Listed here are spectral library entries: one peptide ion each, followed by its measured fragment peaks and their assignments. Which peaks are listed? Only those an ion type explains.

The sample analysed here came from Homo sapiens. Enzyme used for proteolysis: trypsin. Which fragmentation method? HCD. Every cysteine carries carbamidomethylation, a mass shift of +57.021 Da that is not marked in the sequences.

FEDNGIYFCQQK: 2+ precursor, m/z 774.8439
120.081 100 Imm-F
129.102 10 y1-18
130.086 6 y1-17
136.076 13 Imm-Y
147.113 9 y1
172.072 6 int NG
230.077 5 int DN
249.123 58 a2
258.144 10 y2-17
275.170 9 y2
277.118 32 b2
287.099 16 int DNG
289.097 10 int CQ
385.220 10 y3-18
386.204 12 y3-17
392.145 12 b3
403.231 8 y3
471.167 6 int YFC
489.162 6 b4-17
710.330 42 y5
873.392 83 y6
986.477 9 y7
1043.494 12 y8
1272.568 11 y10
Confidence: almost certain

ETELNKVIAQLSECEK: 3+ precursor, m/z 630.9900
130.086 6 y1-17
147.113 12 y1
200.103 9 int AQ
201.121 6 int LS
203.102 10 a2
213.087 11 b2-18
228.132 6 int LN
243.143 9 int NK
258.145 10 y2-18
290.079 9 int EC
342.129 25 b3-18
436.187 35 y3
438.200 12 y7-18(2+)
455.212 8 b4-18
565.227 14 y4
634.256 8 y5-18
652.258 100 y5
765.339 62 y6
796.418 54 b7-18
814.430 10 b7
876.381 34 y7-17
893.402 12 y7
909.504 11 b8-18
964.441 33 y8
1077.529 25 y9
Confidence: almost certain

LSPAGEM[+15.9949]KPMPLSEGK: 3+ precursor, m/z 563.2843
102.056 12 Imm-E
104.054 9 Imm-M
129.103 100 y1-18
130.087 24 y1-17
147.113 30 y1
173.129 44 a2
201.124 37 b2
204.135 34 y2
226.119 10 int PAG
420.209 13 y4
496.581 68 y14(3+)
628.324 8 y12-64(2+)
630.297 8 int PAGEM[+15.9949]K
630.348 72 y6
660.321 44 y12(2+)
663.839 30 y13-64(2+)
695.839 44 y13(2+)
712.367 13 y14-64(2+)
744.366 49 y14(2+)
761.387 9 y7
858.440 53 y8
Confidence: almost certain